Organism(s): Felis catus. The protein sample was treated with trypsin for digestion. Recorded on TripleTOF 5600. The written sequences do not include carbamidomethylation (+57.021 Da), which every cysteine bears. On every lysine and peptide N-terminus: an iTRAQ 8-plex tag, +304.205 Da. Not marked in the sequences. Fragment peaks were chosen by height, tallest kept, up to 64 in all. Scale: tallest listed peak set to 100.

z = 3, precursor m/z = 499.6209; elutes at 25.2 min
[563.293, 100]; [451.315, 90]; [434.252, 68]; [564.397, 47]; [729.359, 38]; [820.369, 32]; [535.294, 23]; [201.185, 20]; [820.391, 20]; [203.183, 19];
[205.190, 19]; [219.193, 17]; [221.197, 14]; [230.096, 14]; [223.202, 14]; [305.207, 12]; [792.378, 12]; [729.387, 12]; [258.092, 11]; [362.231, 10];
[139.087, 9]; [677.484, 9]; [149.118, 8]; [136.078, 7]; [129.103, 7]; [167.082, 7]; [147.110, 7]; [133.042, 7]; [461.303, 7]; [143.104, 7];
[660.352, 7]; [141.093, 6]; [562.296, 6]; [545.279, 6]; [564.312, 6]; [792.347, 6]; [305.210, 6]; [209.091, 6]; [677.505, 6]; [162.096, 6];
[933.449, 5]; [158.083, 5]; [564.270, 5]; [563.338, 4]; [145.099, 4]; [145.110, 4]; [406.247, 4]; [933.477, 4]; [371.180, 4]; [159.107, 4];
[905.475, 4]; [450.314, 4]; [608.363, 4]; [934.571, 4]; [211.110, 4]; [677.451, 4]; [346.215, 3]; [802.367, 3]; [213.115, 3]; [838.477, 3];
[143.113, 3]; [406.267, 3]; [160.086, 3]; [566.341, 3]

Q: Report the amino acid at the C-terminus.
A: K, lysine.

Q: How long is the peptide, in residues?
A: Length: 7 residues.

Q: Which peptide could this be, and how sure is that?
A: {"EEPCLLK": "99%"}

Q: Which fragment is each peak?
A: imm. C(cam) at 133.042, int. PC-CO at 230.096, int. PC at 258.092, cleaved tag at 305.210, a1 at 406.267, b1 at 434.252, y1 at 451.315, a2 at 535.294, b2-H2O at 545.279, b2 at 563.293, y2 at 564.397, b3 at 660.352, y3 at 677.484, a4 at 792.378, b4-H2O at 802.367, b4 at 820.391, b5 at 933.477, y5 at 934.571

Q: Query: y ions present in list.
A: y1, y2, y3 and y5.

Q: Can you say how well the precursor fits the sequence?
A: Error in ppm: -8.1 (calculated m/z 499.6249).

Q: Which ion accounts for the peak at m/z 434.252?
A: It is b1 at m/z 434.252: the first residue (E), charge 1+.